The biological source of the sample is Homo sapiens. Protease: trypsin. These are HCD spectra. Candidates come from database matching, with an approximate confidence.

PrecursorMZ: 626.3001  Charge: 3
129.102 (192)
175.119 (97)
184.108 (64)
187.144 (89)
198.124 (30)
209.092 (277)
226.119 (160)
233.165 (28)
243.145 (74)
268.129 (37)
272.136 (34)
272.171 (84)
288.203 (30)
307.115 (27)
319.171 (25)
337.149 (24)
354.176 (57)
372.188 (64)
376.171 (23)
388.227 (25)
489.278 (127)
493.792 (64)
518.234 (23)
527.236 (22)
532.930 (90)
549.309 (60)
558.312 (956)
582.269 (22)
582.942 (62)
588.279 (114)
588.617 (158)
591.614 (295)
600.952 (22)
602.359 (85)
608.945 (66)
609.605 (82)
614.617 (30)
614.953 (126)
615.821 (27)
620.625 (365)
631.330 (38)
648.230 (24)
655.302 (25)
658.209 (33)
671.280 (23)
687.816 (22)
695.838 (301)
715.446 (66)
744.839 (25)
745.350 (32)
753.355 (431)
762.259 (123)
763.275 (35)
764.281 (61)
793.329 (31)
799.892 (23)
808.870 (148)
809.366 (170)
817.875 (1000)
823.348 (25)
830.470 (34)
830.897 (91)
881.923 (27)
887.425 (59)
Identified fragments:
  175.119 y_1
  388.227 y_3
  489.278 y_4
  602.359 y_5
  715.446 y_6
  830.470 y_7
  493.792 y_8^2
  558.312 y_9^2
  615.821 y_10^2
  695.838 y_11^2
  753.355 y_12^2
  817.875 y_13^2
  881.923 y_14^2
  243.145 b_2
  372.188 b_3
  272.136 y_2-NH3
  549.309 y_9-H2O^2
  744.839 y_12-NH3^2
  808.870 y_13-H2O^2
  809.366 y_13-NH3^2
  226.119 b_2-NH3
  354.176 b_3-H2O
  620.625 prec-NH3^3
Candidates:
1. NKEDC[Carbamidomethyl]DERDLLTVNR | near certain
PTMs: carbamidomethylation on C5
Formula: C74H125N25O30S
Calculated monoisotopic mass: 1875.8745 Da
Mass error: +2.1 ppm
Intensity explained: 62%
Source protein: Mis18-binding protein 1 (MIS18BP1, Q6P0N0)
Residues: 710-724